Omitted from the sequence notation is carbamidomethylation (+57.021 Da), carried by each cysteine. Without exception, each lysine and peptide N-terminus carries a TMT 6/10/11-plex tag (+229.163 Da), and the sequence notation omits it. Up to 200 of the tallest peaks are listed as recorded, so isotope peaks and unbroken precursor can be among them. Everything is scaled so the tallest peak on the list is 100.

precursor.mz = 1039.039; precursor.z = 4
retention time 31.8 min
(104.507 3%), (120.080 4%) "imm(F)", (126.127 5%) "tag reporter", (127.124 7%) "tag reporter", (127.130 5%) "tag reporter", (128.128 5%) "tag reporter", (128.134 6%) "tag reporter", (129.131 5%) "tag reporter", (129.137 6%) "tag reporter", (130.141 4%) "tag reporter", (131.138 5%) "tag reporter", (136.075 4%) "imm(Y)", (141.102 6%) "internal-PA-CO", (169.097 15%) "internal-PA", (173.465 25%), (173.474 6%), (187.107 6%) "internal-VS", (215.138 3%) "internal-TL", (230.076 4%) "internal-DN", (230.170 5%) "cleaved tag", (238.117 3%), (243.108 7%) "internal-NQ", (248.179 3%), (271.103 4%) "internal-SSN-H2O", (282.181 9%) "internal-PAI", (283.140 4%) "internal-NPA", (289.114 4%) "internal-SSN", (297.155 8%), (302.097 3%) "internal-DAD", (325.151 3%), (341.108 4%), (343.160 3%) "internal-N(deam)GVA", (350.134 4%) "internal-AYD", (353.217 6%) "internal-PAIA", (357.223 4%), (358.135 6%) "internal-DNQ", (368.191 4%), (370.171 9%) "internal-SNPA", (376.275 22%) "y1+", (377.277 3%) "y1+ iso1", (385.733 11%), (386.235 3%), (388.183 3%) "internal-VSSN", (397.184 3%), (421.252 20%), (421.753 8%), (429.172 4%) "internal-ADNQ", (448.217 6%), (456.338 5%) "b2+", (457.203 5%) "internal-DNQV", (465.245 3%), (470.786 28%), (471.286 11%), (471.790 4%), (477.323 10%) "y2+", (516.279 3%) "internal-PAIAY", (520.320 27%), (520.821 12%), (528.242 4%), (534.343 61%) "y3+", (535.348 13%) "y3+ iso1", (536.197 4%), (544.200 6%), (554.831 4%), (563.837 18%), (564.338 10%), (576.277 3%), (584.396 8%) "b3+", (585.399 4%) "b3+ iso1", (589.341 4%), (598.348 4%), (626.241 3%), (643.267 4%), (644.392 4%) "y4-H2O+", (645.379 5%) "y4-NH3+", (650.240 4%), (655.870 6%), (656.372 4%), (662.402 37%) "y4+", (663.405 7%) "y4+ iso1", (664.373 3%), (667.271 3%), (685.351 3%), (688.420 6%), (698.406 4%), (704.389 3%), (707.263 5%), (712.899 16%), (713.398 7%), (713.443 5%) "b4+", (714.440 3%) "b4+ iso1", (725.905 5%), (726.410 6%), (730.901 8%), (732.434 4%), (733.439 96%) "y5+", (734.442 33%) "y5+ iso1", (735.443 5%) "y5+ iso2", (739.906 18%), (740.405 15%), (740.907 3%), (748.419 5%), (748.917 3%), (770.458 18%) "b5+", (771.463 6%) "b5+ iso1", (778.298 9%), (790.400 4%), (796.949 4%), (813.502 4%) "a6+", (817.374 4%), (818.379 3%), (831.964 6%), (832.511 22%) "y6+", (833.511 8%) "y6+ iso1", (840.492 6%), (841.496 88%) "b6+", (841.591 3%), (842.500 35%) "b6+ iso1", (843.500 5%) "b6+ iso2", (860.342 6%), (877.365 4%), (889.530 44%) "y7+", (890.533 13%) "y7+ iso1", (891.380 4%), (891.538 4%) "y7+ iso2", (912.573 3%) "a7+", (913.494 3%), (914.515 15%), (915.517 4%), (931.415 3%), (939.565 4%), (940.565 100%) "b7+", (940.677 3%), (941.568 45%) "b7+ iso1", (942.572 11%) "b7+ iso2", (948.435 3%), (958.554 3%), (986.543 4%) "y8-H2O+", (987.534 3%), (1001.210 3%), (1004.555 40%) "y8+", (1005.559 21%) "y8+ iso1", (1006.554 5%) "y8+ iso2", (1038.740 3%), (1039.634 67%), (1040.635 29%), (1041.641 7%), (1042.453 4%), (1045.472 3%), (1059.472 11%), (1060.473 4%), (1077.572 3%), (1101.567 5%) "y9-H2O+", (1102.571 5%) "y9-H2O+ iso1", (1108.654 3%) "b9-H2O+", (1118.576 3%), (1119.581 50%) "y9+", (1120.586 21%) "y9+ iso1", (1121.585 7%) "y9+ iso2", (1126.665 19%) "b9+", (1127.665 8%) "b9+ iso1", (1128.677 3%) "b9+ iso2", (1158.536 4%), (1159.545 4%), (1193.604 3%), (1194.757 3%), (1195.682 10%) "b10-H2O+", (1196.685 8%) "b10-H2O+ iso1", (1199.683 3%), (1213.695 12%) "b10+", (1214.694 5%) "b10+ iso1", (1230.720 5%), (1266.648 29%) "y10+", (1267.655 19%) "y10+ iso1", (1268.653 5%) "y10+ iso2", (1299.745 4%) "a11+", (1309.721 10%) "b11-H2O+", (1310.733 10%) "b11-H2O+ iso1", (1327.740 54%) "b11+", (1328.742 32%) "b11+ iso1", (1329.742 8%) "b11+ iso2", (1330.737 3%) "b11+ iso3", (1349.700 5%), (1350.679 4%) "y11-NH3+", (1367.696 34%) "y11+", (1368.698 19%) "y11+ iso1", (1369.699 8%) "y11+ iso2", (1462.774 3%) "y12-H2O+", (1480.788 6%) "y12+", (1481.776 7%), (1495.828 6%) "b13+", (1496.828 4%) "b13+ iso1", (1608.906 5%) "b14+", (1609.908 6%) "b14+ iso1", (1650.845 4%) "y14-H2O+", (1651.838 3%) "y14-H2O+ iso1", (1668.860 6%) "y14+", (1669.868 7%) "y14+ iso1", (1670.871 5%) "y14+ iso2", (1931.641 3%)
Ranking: {"LLQEGAVVSSNPAIAYDADNQVSTLTFDN(deam)GVAQGTK": "confident, 99%"}
Mods: deamidation on N29
Chemical formula: C175[13C]8H292N44[15N]2O63
Calculated monoisotopic mass: 4152.1268 Da
Explained intensity: 68%
Cleavages seen: 24 of 35
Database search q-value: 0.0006
From protein: Aminopeptidase (CTHT_0067310, G0SGR7)

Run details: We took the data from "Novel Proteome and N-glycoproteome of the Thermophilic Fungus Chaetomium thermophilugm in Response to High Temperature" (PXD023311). Sample from Thermochaetoides thermophila. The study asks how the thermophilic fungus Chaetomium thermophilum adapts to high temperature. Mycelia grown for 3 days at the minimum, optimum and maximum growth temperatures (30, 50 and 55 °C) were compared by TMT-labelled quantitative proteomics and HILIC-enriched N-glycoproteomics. Enzymatic digestion was performed using trypsin. Instrument: Q Exactive Plus (fragmentation by HCD).